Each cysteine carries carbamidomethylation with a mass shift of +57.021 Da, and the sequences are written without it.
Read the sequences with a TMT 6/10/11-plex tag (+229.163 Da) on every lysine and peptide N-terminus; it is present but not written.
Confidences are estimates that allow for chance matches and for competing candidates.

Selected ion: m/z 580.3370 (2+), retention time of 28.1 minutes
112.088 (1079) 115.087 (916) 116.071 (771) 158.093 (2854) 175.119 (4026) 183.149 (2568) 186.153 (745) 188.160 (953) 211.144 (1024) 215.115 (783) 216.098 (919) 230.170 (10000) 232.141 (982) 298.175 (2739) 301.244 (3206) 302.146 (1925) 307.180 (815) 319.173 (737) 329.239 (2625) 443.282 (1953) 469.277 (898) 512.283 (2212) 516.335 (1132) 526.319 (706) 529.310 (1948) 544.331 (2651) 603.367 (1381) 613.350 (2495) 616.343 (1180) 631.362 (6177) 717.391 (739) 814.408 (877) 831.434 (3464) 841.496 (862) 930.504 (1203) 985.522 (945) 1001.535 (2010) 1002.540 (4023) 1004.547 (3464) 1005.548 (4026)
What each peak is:
| m/z | ion |
|---|---|
| 112.088 | Imm-R-NH3 |
| 158.093 | y1-NH3 |
| 175.119 | y1 |
| 183.149 | int. PI-CO |
| 211.144 | int. PI |
| 215.115 | y2-NH3 |
| 216.098 | int. NT |
| 230.170 | intact tag |
| 232.141 | y2 |
| 298.175 | int. SPI |
| 301.244 | a1 |
| 302.146 | y3-NH3 |
| 319.173 | y3 |
| 329.239 | b1 |
| 443.282 | b2 |
| 512.283 | y5-NH3 |
| 516.335 | a3 |
| 526.319 | b3-H2O |
| 529.310 | y5 |
| 544.331 | b3 |
| 603.367 | a4 |
| 613.350 | b4-H2O |
| 616.343 | y6 |
| 631.362 | b4 |
| 717.391 | y7 |
| 814.408 | y8-NH3 |
| 831.434 | y8 |
| 841.496 | b6 |
ID: VNTSPISGR, probability 0.99
PTMs: only the fixed ones
Elemental formula: C46[13C]4H87N14[15N]O16
Calculated mass: 1158.6560 Da
Mass error: +3.0 ppm
Explained intensity: 75%
Protein match: Titin (Ttn, A2ASS6)
Residues: 29595-29603
Observed mass: 1158.659 Da
Residues the ladder does not order: P5-I6

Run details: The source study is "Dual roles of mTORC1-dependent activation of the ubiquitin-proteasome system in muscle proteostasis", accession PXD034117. The material is from Mus musculus. Conditions of this sample: material: skeletal muscle. Cleavage enzyme: trypsin. The instrument in this experiment was Q Exactive HF.